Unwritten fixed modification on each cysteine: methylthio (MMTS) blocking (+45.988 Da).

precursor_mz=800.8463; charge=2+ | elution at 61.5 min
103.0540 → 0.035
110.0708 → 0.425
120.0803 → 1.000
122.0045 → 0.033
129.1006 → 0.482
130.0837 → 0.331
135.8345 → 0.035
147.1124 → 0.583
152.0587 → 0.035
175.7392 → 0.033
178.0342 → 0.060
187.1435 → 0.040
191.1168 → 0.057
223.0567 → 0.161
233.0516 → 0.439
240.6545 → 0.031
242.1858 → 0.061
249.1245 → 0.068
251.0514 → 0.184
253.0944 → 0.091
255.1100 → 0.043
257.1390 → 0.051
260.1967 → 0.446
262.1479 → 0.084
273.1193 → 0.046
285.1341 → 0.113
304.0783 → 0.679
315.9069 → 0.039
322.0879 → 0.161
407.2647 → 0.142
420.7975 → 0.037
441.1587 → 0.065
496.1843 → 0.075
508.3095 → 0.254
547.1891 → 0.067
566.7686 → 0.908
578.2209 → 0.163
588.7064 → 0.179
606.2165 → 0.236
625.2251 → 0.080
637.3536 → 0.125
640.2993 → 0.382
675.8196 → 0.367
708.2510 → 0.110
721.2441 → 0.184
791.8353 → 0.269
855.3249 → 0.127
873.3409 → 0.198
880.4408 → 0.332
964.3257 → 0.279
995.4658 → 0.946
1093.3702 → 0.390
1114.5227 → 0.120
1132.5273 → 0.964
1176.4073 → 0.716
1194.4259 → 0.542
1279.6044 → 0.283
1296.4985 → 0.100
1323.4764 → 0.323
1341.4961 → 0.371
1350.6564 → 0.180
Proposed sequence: CTAFHDNEETFLK (secure)
Mods: only the fixed ones; Formula: C69H101N17O23S2; Calculated monoisotopic mass: 1599.6698 Da; Matched intensity: 87%; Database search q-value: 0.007; From protein: Albumin (ALB, P02768); Position in protein: 148-160; Order not shown by the fragments: C1-T2, N7-E8
Labelled peaks:
110.0708,immonium H
120.0803,immonium F
129.1006,y1-H2O
130.0837,y1-NH3
147.1124,y1
223.0567,a2
242.1858,y2-H2O
249.1245,internal-TF
251.0514,b2
253.0944,internal-HD
257.1390,internal-FH-CO
260.1967,y2
285.1341,internal-FH
304.0783,b3-H2O
322.0879,b3
407.2647,y3
508.3095,y4
547.1891,b9 2+
566.7686,y9 2+
578.2209,a5
588.7064,b10-H2O 2+
606.2165,b5
637.3536,y5
640.2993,y10 2+
675.8196,y11 2+
721.2441,b6
791.8353,precursor-H2O 2+
880.4408,y7
964.3257,b8
995.4658,y8
1093.3702,b9
1114.5227,y9-H2O
1132.5273,y9
1176.4073,b10-H2O
1194.4259,b10
1279.6044,y10
1323.4764,b11-H2O
1341.4961,b11

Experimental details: Sample: Homo sapiens. The study tests whether human amniotic fluid glycoproteins bind the macrophage galactose-type C-type lectin (MGL, CLEC10A), a possible immunoregulatory route during pregnancy. Amniotic fluid proteins were isolated by MGL pull-down and by the GalNAc-binding lectins WFL and VVL, and identified by LC-MS/MS. MGL-isolated proteins were also separated by gel into fractions. Sample details: material: amniotic fluid. The enzyme used for digestion was trypsin. Instrument for these spectra: Orbitrap Exploris 480.